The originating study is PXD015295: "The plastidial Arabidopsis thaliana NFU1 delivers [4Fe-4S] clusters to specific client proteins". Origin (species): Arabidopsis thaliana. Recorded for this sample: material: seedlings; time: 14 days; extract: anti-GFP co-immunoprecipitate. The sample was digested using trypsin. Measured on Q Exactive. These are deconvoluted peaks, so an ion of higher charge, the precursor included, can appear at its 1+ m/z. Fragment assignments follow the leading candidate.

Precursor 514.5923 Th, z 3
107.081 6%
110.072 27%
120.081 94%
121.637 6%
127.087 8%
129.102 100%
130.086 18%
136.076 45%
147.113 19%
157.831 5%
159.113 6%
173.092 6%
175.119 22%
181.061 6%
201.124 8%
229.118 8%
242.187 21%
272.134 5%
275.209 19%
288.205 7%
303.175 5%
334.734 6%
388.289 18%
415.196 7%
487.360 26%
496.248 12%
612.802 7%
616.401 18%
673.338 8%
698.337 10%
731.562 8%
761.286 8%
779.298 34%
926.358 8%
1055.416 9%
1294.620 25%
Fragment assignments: [(147.113, "y(1)"), (275.209, "y(2)"), (388.289, "y(3)"), (487.360, "y(4)"), (616.401, "y(5)"), (779.298, "b(7)"), (926.358, "b(8)"), (1055.416, "b(9)"), (698.337, "b(12)^2+"), (129.102, "y(1)-H2O"), (130.086, "y(1)-NH3"), (761.286, "b(7)-H2O"), (201.124, "int(EV-CO)"), (229.118, "int(EV)"), (242.187, "int(IK)"), (415.196, "int(REE)"), (120.081, "Imm-F")]
Peptide call: SM(+31.99)REEGGFEVIKK
How sure: moderate